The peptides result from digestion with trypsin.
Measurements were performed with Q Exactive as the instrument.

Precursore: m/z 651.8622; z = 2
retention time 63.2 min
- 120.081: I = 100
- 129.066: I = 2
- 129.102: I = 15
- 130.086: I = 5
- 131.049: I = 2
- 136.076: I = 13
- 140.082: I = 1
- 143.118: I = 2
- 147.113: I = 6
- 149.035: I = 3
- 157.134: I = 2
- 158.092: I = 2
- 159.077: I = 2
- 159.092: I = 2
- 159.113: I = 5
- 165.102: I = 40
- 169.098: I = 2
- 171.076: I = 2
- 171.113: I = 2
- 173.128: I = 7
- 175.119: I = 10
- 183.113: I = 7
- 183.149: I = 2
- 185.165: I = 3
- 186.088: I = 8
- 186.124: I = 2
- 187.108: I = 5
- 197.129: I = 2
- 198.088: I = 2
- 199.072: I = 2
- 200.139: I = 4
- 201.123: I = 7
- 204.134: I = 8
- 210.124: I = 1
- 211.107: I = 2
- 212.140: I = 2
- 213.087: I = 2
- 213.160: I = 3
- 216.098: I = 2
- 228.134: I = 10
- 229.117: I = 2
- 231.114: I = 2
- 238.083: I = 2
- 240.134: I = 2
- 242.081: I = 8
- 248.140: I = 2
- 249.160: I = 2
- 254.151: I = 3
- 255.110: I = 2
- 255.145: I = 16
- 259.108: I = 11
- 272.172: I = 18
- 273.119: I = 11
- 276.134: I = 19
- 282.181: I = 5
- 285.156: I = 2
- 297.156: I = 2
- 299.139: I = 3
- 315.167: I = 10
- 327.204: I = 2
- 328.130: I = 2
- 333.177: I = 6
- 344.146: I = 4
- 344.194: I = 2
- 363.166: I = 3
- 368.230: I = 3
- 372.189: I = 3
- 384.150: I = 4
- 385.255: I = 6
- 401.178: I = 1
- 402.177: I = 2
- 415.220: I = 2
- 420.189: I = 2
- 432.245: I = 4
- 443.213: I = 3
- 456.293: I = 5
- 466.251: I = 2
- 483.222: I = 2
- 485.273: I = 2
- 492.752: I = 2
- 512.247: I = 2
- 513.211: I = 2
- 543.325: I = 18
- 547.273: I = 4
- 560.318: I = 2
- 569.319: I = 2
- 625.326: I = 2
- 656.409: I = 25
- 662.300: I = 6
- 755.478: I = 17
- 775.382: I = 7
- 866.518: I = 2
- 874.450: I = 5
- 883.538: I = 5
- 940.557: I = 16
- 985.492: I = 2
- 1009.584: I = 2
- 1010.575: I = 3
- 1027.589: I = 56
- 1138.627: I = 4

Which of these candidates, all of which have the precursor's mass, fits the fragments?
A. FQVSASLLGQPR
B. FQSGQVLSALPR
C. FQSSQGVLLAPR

B, i.e. FQSGQVLSALPR. Number of matched b and y ions: 4 for A, 13 for B and 7 for C.

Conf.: very strong, 99%
Peak annotations:
y1 175.119
y2 272.172
y3 385.255
y4 456.293
y5 543.325
y6 656.409
y7 755.478
y8 883.538
y9 940.557
y10 1027.589
b2 276.134
b3 363.166
b4 420.189
y1-NH3 158.092
y2-NH3 255.145
y3-NH3 368.230
y10-H2O 1009.584
y11-NH3 1138.627
y11-H2O^2 569.319
b2-NH3 259.108
b4-H2O 402.177
a2 248.140
int. SA 159.077
int. LS-CO 173.128
int. LS-H2O 183.113
int. VL-CO 185.165
int. GQ 186.088
int. QS-H2O 198.088
int. QV-CO 200.139
int. LS 201.123
int. VL 213.160
int. QS 216.098
int. QV 228.134
int. QSG-H2O 255.110
int. QSG 273.119
int. ALP 282.181
int. GQV 285.156
int. SGQV 372.189
int. QSGQ 401.178
imm. F 120.081